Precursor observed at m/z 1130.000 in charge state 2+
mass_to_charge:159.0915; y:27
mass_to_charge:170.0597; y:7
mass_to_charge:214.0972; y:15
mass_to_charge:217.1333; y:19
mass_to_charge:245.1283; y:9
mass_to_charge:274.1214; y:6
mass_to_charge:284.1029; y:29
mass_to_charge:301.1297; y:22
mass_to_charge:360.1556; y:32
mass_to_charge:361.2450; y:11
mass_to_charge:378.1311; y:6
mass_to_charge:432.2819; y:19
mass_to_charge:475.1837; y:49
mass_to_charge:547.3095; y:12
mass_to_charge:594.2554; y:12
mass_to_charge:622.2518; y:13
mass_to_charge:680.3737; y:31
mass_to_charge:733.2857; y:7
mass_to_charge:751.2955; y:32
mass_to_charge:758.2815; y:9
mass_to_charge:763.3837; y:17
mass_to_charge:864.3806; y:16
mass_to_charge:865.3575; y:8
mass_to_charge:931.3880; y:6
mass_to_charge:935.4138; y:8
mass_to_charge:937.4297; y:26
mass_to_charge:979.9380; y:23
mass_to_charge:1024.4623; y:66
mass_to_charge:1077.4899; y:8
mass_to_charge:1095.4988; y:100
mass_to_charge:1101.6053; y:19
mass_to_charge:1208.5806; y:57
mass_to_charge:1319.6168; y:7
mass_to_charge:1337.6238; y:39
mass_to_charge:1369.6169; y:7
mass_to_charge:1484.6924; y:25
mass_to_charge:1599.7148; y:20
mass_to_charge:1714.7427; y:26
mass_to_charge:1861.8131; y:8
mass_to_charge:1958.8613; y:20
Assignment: WNPFDDFEIASC[Propionamide]SEDATIK
Confidence: good
Elemental formula: C100H143N23O35S
Calculated monoisotopic mass: 2257.9838 Da
Backbone bonds with an ion: 14 of 18
Protein match: Coronin-2A (CORO2A, Q92828)
Species: Homo sapiens
Assigned peaks: 159.0915 (imm W); 217.1333 (internal PF-28); 245.1283 (internal PF); 284.1029 (b2-17); 301.1297 (b2); 360.1556 (internal PFD); 361.2450 (y3); 378.1311 (internal FDD); 432.2819 (y4); 475.1837 (internal PFDD); 547.3095 (y5); 622.2518 (internal PFDDF); 751.2955 (internal PFDDFE); 758.2815 (b6-17); 763.3837 (y7); 937.4297 (y8); 979.9380 (y17^2+); 1024.4623 (y9); 1077.4899 (y10-18); 1095.4988 (y10); 1208.5806 (y11); 1319.6168 (y12-18); 1337.6238 (y12); 1484.6924 (y13); 1599.7148 (y14); 1714.7427 (y15); 1861.8131 (y16); 1958.8613 (y17)

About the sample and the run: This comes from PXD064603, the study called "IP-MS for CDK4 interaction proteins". Sample organism: Homo sapiens. Experimental condition: strain: HEK-293T; material: cells; genotype: Flag-CDK4 overexpression; treatment: anti-Flag immunoprecipitation; time: 48 h after transfection; extract: Flag M2-agarose pull-down, SDS-PAGE. Proteins were proteolysed with trypsin. Instrument: Orbitrap Fusion Lumos, HCD.